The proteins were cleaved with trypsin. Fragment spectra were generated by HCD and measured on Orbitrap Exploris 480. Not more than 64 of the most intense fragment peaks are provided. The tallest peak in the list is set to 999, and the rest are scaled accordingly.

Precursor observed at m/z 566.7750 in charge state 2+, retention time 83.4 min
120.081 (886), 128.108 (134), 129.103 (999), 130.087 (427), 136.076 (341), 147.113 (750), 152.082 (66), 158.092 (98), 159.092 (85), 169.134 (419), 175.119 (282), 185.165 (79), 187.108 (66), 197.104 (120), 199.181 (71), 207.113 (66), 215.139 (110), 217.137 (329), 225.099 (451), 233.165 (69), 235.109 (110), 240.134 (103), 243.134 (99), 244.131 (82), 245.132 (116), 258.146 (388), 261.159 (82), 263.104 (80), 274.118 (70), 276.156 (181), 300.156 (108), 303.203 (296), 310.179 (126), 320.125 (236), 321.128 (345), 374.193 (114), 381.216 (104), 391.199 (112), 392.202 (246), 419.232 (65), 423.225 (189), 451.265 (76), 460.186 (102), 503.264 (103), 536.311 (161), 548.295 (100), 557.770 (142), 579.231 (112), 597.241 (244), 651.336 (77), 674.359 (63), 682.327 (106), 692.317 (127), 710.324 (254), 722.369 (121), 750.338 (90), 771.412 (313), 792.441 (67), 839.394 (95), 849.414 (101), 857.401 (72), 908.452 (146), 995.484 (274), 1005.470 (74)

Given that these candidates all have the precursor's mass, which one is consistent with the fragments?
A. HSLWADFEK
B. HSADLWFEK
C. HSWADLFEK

HSWADLFEK, option C.

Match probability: 99%
Peak labels:
m/z 147.113: y1
m/z 276.156: y2
m/z 423.225: y3
m/z 536.311: y4
m/z 651.336: y5
m/z 722.369: y6
m/z 908.452: y7
m/z 995.484: y8
m/z 225.099: b2
m/z 597.241: b5
m/z 710.324: b6
m/z 857.401: b7
m/z 129.103: y1-H2O
m/z 130.087: y1-NH3
m/z 258.146: y2-H2O
m/z 579.231: b5-H2O
m/z 692.317: b6-H2O
m/z 197.104: a2
m/z 682.327: a6
m/z 557.770: parent-H2O^2
m/z 233.165: internal-LF-CO
m/z 261.159: internal-LF
m/z 274.118: internal-SW
m/z 300.156: internal-ADL
m/z 460.186: internal-SWAD
m/z 120.081: F immonium
m/z 159.092: W immonium